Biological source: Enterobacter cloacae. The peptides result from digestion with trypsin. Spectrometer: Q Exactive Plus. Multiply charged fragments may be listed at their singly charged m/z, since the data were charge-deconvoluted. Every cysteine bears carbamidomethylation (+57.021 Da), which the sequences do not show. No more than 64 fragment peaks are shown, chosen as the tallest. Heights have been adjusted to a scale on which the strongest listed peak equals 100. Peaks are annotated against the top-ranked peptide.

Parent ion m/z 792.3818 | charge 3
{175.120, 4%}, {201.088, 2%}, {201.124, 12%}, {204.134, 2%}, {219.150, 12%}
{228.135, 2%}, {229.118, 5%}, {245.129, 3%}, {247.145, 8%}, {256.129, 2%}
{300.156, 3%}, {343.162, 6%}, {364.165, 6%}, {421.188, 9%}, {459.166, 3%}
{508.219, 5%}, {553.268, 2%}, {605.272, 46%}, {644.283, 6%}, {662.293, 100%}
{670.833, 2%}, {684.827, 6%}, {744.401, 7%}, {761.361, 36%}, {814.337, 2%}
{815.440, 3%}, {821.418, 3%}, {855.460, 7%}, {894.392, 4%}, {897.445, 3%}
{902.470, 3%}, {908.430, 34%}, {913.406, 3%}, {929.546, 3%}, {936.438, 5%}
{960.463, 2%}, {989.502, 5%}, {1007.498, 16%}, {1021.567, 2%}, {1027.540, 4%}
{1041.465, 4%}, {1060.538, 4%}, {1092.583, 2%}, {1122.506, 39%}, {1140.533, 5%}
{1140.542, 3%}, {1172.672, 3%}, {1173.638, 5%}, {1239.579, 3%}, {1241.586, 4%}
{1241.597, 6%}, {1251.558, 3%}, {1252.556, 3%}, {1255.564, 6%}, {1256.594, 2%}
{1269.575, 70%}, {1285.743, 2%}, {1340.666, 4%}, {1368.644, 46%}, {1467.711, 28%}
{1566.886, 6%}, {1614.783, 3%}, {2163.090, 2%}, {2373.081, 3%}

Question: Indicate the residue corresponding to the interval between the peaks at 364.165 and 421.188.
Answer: Here the gap is 57.023, a match for glycine (G) with its residue mass of 57.021.

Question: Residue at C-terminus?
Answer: Lysine [K].

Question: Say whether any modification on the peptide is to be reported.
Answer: No modification to report.

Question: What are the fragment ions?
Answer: 204.134 (y2) | 364.165 (y3) | 421.188 (y4) | 508.219 (y5) | 605.272 (y6) | 662.293 (y7) | 761.361 (y8) | 908.430 (y9) | 1007.498 (y10) | 229.118 (b2) | 343.162 (b3) | 821.418 (b7) | 936.438 (b8) | 1122.506 (b10) | 1269.575 (b11) | 1368.644 (b12) | 684.827 (b12(2+)) | 1467.711 (b13) | 1614.783 (b14) | 644.283 (y7-H2O) | 553.268 (b5-H2O) | 1251.558 (b11-H2O) | 1252.556 (b11-NH3) | 201.124 (a2) | 1241.586 (a11) | 219.150 (internal FV-CO) | 228.135 (internal IN) | 247.145 (internal FV) | 459.166 (internal PSGCG)

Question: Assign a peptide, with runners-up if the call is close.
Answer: DINLDIHDGEFVVFVGPSGCGK
Conf.: 99%
Next best: none found

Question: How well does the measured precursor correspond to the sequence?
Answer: The m/z should be 792.3827 in theory, so the error is -1.2 ppm.

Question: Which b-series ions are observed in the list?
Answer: b2, b3, b7, b8, b10, b11, b12, b13 and b14.

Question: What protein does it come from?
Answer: Maltose/maltodextrin ABC transporter ATP-binding protein MalK (malK, A0A7H8UB41), residues 21 to 42.